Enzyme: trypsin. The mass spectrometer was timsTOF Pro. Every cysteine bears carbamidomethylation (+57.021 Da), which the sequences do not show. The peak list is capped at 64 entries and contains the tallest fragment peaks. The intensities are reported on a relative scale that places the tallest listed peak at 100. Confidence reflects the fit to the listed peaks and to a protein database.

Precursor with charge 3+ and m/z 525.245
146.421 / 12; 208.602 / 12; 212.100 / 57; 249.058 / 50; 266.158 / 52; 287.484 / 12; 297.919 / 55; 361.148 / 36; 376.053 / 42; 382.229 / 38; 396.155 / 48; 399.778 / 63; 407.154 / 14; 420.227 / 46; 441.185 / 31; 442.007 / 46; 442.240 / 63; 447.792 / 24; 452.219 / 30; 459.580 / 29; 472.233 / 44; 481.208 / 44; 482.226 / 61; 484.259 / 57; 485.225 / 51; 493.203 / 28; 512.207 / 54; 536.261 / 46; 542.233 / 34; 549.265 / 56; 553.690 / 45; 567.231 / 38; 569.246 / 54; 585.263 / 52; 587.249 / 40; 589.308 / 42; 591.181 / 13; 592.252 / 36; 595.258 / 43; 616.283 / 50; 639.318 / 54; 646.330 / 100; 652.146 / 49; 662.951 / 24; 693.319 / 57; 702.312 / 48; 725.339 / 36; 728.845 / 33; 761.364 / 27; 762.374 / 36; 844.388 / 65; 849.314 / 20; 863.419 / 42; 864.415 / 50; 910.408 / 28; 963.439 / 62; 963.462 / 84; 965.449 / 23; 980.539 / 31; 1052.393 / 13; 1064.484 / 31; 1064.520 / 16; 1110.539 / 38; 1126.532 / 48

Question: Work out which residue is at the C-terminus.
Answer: Lysine, K.

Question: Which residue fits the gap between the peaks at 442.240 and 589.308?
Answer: A gap of 147.068 fits phenylalanine (F), residue mass 147.068.

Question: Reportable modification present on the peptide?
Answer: Modifications to report: none.

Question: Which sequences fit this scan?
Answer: VAGGYYTTDGFSAHK, 99%

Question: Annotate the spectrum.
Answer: {"internal-DGFS": 407.154, "y4": 442.240, "y9^2": 482.226, "y5": 589.308, "y6": 646.330, "y13-H2O^2": 693.319, "y13^2": 702.312, "y7": 761.364, "y8-H2O": 844.388, "b9-H2O": 910.408, "y9": 963.462, "y10": 1126.532}

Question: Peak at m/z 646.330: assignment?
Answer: m/z 646.330 = y6; the last 6 residues (GFSAHK), charge 1+.

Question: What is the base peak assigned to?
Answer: Ion y6 is the peak at m/z 646.330: the last 6 residues (GFSAHK), charge 1+.